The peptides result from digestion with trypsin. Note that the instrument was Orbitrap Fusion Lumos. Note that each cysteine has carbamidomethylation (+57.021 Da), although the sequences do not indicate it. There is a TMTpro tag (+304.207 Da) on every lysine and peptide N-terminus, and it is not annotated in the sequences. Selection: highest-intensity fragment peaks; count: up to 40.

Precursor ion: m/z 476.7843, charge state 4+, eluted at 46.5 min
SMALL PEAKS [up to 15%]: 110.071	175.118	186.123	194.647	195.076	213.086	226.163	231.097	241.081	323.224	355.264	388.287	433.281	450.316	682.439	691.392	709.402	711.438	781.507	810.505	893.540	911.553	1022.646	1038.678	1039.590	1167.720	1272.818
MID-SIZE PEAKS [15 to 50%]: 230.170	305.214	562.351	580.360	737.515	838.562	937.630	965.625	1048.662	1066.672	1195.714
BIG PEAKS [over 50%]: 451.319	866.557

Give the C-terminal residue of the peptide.
K, that is, lysine.

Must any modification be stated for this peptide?
Modifications to report: none.

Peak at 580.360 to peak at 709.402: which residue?
Observed difference: 129.042. Matching residue: glutamate (E). Residue mass: 129.043.

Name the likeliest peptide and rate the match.
KEVTEEEK - 99%

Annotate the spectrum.
451.319 = y(1), 226.163 = y(1)^2+, 580.360 = y(2), 709.402 = y(3), 737.515 = b(1), 866.557 = b(2), 965.625 = b(3), 1066.672 = b(4), 1195.714 = b(5), 562.351 = y(2)-18, 691.392 = y(3)-18, 1048.662 = b(4)-18, 838.562 = a(2), 937.630 = a(3), 1038.678 = a(4), 1167.720 = a(5), 213.086 = internal TE-18, 231.097 = internal TE, 305.214 = whole tag

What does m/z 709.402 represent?
The ion observed at m/z 709.402 is y(3). It represents the last 3 residues (EEK), charge 1+.

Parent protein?
Histone deacetylase 1 (Hdac1, O09106), residues 457 to 464.

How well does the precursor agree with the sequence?
Theoretical m/z = 476.7844, thus error = -0.2 ppm.

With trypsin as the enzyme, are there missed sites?
Yes: after K1 (1 in all).